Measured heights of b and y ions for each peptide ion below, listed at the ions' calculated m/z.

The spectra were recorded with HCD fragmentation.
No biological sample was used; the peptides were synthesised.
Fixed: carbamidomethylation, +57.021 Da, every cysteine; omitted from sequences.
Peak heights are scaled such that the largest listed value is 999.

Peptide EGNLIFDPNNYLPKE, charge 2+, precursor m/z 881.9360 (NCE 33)
<peaks>
148.06 | 3 "y1",
187.07 | 46 "b2",
276.16 | 179 "y2",
301.11 | 999 "b3",
373.21 | 717 "y3",
414.20 | 424 "b4",
439.22 | 8 "y7++",
486.29 | 185 "y4",
487.75 | 13 "y8++",
527.28 | 70 "b5",
649.36 | 44 "y5",
674.35 | 16 "b6",
675.34 | 3 "y11++",
763.40 | 27 "y6",
789.38 | 10 "b7",
877.44 | 13 "y7",
974.49 | 446 "y8",
1000.47 | 3 "b9",
1089.52 | 99 "y9",
1114.52 | 3 "b10",
1236.59 | 250 "y10",
1277.58 | 8 "b11",
1349.67 | 106 "y11",
1390.66 | 4 "b12",
1462.76 | 14 "y12"
</peaks>

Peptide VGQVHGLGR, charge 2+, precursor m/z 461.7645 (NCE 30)
<peaks>
157.10 | 117 "b2",
175.12 | 999 "y1",
232.14 | 225 "y2",
345.22 | 117 "y3",
578.30 | 794 "b6",
691.39 | 682 "b7",
748.41 | 482 "b8",
766.43 | 804 "y7"
</peaks>

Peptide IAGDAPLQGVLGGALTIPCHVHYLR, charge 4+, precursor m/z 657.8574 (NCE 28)
<peaks>
175.12 | 105 "y1",
185.13 | 385 "b2",
242.15 | 110 "b3",
412.73 | 98 "y6++",
428.21 | 83 "b5",
541.27 | 423 "y8++",
588.33 | 191 "y4",
597.81 | 106 "y9++",
638.35 | 122 "b7",
648.34 | 303 "y10++",
704.88 | 194 "y11++",
734.41 | 119 "y20+++",
740.40 | 92 "y12++",
768.91 | 279 "y13++",
796.43 | 169 "y22+++",
797.42 | 999 "y14++",
815.43 | 166 "y23+++",
823.43 | 356 "b9",
853.96 | 453 "y15++",
922.50 | 288 "b10",
932.01 | 124 "y17++",
1081.54 | 241 "y8"
</peaks>

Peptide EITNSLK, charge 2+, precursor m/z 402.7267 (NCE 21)
<peaks>
147.11 | 282 "y1",
243.13 | 53 "b2",
260.20 | 86 "y2",
281.66 | 225 "y5++",
338.21 | 22 "y6++",
347.23 | 217 "y3",
461.27 | 334 "y4",
562.32 | 999 "y5",
675.40 | 25 "y6"
</peaks>

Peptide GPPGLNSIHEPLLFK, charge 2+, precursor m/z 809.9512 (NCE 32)
<peaks>
147.11 | 265 "y1",
155.08 | 766 "b2",
252.13 | 115 "b3",
294.18 | 643 "y2",
309.16 | 208 "b4",
407.27 | 248 "y3",
422.24 | 252 "b5",
501.75 | 19 "b10++",
520.35 | 45 "y4",
536.28 | 95 "b6",
599.33 | 47 "y10++",
606.82 | 89 "b12++",
617.40 | 710 "y5",
623.31 | 56 "b7",
655.88 | 31 "y11++",
663.36 | 80 "b13++",
684.39 | 14 "y12++",
732.91 | 300 "y13++",
736.40 | 71 "b8",
736.90 | 47 "b14++",
746.44 | 196 "y6",
781.44 | 334 "y14++",
873.46 | 125 "b9",
883.50 | 341 "y7",
996.59 | 112 "y8",
1002.50 | 281 "b10",
1083.62 | 205 "y9",
1099.55 | 20 "b11",
1197.66 | 316 "y10",
1212.64 | 126 "b12",
1310.75 | 72 "y11",
1325.72 | 254 "b13",
1367.77 | 214 "y12",
1464.82 | 999 "y13",
1472.79 | 72 "b14"
</peaks>

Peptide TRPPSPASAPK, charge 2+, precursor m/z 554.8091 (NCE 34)
<peaks>
147.11 | 102 "y1",
244.17 | 999 "y2",
258.16 | 262 "b2",
315.20 | 95 "y3",
318.68 | 13 "b6++",
354.20 | 34 "b7++",
377.71 | 12 "y8++",
397.71 | 66 "b8++",
402.23 | 44 "y4",
426.23 | 133 "y9++",
433.23 | 39 "b9++",
481.76 | 14 "b10++",
504.29 | 9 "y10++",
539.29 | 77 "b5",
570.32 | 42 "y6",
657.36 | 11 "y7",
707.38 | 60 "b7",
754.41 | 24 "y8",
794.42 | 143 "b8",
851.46 | 402 "y9",
865.45 | 753 "b9"
</peaks>

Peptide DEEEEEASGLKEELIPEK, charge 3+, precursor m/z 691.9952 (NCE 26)
<peaks>
147.11 | 44 "y1",
245.08 | 565 "b2",
276.16 | 8 "y2",
373.21 | 431 "y3",
374.12 | 166 "b3",
486.29 | 43 "y4",
493.28 | 42 "y8++",
503.16 | 64 "b4",
578.33 | 61 "y10++",
599.38 | 26 "y5",
621.85 | 118 "y11++",
632.20 | 23 "b5",
657.37 | 170 "y12++",
721.89 | 265 "y13++",
728.42 | 23 "y6",
738.30 | 8 "b13++",
786.41 | 490 "y14++",
832.28 | 7 "b7",
850.93 | 648 "y15++",
857.46 | 52 "y7",
915.45 | 999 "y16++"
</peaks>

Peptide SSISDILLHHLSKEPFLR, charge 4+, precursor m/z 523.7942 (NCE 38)
<peaks>
175.07 | 357 "b2",
175.12 | 243 "y1",
266.67 | 150 "y4++",
288.16 | 61 "b3",
288.20 | 82 "y2",
375.19 | 17 "b4",
395.23 | 17 "y6++",
435.27 | 119 "y3",
438.75 | 23 "y7++",
459.60 | 26 "y11+++",
495.29 | 38 "y8++",
497.29 | 40 "y12+++",
532.32 | 999 "y4",
534.99 | 29 "y13+++",
563.82 | 389 "y9++",
573.33 | 32 "y14+++",
602.34 | 79 "y15+++",
632.35 | 510 "y10++",
661.37 | 249 "y5",
688.89 | 263 "y11++",
745.44 | 383 "y12++",
789.46 | 161 "y6",
801.98 | 187 "y13++",
859.49 | 136 "y14++",
876.49 | 570 "y7",
903.01 | 267 "y15++",
959.55 | 15 "y16++",
989.58 | 445 "y8",
1126.64 | 394 "y9",
1263.70 | 95 "y10",
1376.78 | 19 "y11"
</peaks>

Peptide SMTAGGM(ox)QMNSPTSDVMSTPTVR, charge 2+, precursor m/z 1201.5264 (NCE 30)
<peaks>
175.12 | 183 "y1",
219.08 | 36 "b2",
472.29 | 999 "y4",
573.34 | 332 "y5",
660.37 | 510 "y6",
780.30 | 36 "b8",
791.41 | 352 "y7",
890.48 | 216 "y8",
1005.50 | 156 "y9",
1092.54 | 226 "y10",
1112.42 | 117 "b11",
1193.58 | 52 "y11",
1290.64 | 987 "y12",
1377.67 | 301 "y13",
1491.71 | 294 "y14",
1622.75 | 43 "y15"
</peaks>

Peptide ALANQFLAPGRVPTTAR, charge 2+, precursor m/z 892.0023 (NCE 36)
<peaks>
175.12 | 999 "y1",
185.13 | 628 "b2",
246.16 | 120 "y2",
256.17 | 262 "b3",
347.20 | 65 "y3",
370.21 | 252 "b4",
448.25 | 25 "y4",
477.78 | 230 "y9++",
498.27 | 227 "b5",
513.30 | 126 "y10++",
545.30 | 508 "y5",
569.84 | 101 "y11++",
643.37 | 104 "y12++",
644.37 | 251 "y6",
645.34 | 191 "b6",
707.40 | 96 "y13++",
758.42 | 62 "b7",
764.42 | 111 "y14++",
799.94 | 152 "y15++",
829.46 | 29 "b8",
856.48 | 70 "y16++",
954.55 | 192 "y9",
1025.59 | 106 "y10",
1138.67 | 67 "y11",
1139.63 | 139 "b11",
1238.70 | 82 "b12",
1285.74 | 50 "y12",
1537.85 | 60 "b15",
1608.89 | 74 "b16"
</peaks>

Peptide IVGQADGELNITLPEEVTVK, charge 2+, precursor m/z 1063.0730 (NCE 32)
<peaks>
147.11 | 60 "y1",
213.16 | 208 "b2",
246.18 | 33 "y2",
270.18 | 32 "b3",
347.23 | 170 "y3",
398.24 | 58 "b4",
446.30 | 113 "y4",
469.28 | 38 "b5",
575.34 | 87 "y5",
584.30 | 47 "b6",
704.38 | 17 "y6",
770.37 | 100 "b8",
801.44 | 999 "y7",
883.45 | 24 "b9",
914.52 | 198 "y8",
997.49 | 59 "b10",
1015.57 | 403 "y9",
1110.58 | 35 "b11",
1128.65 | 139 "y10",
1242.69 | 223 "y11",
1355.78 | 143 "y12",
1484.82 | 19 "y13",
1541.84 | 85 "y14",
1656.87 | 70 "y15",
1727.91 | 58 "y16"
</peaks>

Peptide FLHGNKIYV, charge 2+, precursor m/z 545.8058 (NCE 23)
<peaks>
118.09 | 513 "y1",
261.16 | 198 "b2",
281.15 | 386 "y2",
398.22 | 160 "b3",
415.73 | 999 "y7++",
472.27 | 167 "y8++",
487.27 | 888 "b8++",
693.39 | 168 "y6",
810.46 | 294 "b7",
830.45 | 307 "y7",
973.53 | 329 "b8"
</peaks>

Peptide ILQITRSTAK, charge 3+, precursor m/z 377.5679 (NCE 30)
<peaks>
147.11 | 573 "y1",
218.15 | 205 "y2",
227.18 | 170 "b2",
281.67 | 10 "y5++",
319.20 | 32 "y3",
332.19 | 65 "y6++",
355.23 | 41 "b3",
388.73 | 314 "y7++",
406.23 | 76 "y4",
452.76 | 773 "y8++",
509.31 | 935 "y9++",
562.33 | 89 "y5",
663.38 | 790 "y6",
776.46 | 999 "y7",
904.52 | 155 "y8"
</peaks>